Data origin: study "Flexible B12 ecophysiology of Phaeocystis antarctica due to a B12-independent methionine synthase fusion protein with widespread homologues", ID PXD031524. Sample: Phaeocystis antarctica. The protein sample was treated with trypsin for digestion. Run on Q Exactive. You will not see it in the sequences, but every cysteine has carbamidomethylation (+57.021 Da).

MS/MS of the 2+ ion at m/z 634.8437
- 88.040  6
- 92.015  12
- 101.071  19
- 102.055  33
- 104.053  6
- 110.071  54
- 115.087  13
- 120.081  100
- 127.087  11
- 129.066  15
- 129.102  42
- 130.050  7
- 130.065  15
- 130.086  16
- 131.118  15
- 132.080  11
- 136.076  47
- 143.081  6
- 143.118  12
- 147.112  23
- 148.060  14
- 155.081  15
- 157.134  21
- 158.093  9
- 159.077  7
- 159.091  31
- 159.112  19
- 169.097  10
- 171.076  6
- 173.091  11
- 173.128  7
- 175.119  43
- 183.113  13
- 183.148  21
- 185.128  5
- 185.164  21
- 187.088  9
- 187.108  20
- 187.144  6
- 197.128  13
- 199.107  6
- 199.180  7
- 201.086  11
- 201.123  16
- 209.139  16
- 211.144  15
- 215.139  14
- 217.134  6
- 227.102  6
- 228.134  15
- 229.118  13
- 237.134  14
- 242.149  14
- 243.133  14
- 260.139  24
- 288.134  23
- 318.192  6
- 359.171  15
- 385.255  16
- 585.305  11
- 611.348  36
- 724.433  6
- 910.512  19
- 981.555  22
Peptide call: TWAWLPEPLR
Confidence in the match: 0.99
Lower-ranked matches: n/a
PTMs: none; Calculated mass: 1267.6713 Da; Precursor error: +1.2 ppm; Explained intensity: 25%; Backbone bonds with an ion: 6 of 9; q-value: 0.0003; Observed mass: 1267.673 Da; Order not shown by the fragments: T1-W2, P6-E7, P8-L9
Assigned peaks:
imm(E) 102.055
y1-17 158.093
imm(W) 159.091
y1 175.119
a2 260.139
b2 288.134
b3 359.171
y3 385.255
y5 611.348
y6 724.433
y7 910.512
y8 981.555